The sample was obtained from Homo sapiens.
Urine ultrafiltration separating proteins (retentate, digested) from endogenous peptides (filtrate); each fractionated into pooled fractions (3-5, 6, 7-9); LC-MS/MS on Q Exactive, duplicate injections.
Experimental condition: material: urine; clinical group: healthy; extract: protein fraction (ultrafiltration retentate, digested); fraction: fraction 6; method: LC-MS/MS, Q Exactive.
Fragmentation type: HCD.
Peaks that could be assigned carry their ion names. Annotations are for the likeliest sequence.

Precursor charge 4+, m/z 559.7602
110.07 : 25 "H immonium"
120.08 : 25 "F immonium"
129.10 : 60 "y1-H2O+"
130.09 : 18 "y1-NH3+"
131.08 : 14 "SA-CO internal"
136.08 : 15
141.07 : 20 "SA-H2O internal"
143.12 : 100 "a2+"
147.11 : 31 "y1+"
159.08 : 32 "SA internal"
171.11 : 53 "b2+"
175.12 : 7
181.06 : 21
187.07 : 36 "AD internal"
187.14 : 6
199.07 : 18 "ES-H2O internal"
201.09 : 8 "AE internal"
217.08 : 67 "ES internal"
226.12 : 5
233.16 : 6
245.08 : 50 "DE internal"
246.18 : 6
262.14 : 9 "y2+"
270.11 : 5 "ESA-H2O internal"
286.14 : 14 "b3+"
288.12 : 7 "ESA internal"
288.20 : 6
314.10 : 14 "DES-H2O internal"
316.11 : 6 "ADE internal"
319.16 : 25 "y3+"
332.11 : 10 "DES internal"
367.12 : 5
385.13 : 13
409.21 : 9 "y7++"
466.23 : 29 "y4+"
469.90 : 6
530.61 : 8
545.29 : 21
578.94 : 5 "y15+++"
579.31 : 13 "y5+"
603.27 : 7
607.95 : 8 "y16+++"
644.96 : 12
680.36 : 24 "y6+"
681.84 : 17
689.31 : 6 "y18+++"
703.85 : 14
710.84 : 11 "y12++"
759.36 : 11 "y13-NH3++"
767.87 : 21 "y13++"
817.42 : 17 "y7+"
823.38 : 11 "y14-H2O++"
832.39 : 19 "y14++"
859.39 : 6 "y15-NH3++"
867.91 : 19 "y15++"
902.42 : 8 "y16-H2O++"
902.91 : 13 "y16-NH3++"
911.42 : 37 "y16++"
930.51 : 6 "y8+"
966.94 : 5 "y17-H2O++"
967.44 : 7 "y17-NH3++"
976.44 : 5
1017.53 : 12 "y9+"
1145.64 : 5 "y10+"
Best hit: VADESAENC[Carbamidomethyl]DKSLHTLFGDK
Est. probability: 99%
Molecular formula: C93H146N26O36S; Calculated mass: 2235.0114 Da; Precursor mass error: +0.1 ppm; Matched intensity: 84%; Backbone bonds with an ion: 17 of 19; Order not fixed by the main ion series: V1-A2, C9-D10